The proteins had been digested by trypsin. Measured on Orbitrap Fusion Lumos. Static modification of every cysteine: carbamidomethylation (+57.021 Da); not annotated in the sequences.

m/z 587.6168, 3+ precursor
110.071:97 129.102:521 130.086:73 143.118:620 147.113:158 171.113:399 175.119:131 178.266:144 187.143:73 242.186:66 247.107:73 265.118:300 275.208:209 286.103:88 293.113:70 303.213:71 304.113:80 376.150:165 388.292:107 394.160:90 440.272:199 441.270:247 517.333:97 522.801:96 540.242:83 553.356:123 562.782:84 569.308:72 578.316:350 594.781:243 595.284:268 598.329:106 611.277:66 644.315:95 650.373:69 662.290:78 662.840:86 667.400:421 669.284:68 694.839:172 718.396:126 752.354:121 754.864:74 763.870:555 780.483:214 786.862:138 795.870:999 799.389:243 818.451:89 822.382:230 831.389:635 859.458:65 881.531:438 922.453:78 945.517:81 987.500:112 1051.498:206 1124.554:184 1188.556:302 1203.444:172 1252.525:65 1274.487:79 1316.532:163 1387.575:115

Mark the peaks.
110.071 is Imm-H, 129.102 is y1-18, 130.086 is y1-17, 143.118 is a2, 147.113 is y1, 171.113 is b2, 242.186 is int(LK), 275.208 is y2, 286.103 is int(SDT-18), 304.113 is int(SDT), 388.292 is y3, 517.333 is y4, 562.782 is y9-64(2+), 594.781 is y9(2+), 595.284 is y9(2+) iso1, 644.315 is y10(2+), 662.840 is y11-64(2+), 694.839 is y11(2+), 752.354 is y12(2+), 763.870 is y13-64(2+), 786.862 is y13-18(2+), 795.870 is y13(2+), 799.389 is y14-64(2+), 822.382 is y14-18(2+), 831.389 is y14(2+), 922.453 is y7, 987.500 is y8-64, 1051.498 is y8, 1124.554 is y9-64, 1188.556 is y9

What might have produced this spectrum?
VASDTVHEM(ox)EEELKK - 99%

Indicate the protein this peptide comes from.
Structural maintenance of chromosomes protein 4 (SMC4, Q12267), residues 867 to 881.

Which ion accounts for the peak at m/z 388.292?
Identity of m/z 388.292: y3 - the last 3 residues (LKK), charge 1+.

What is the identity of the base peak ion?
Peak m/z 795.870 -> y13(2+): the last 13 residues (SDTVHEMEEELKK), charge 2+.

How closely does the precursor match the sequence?
The calculated m/z is 587.6172, so the error is -0.7 ppm.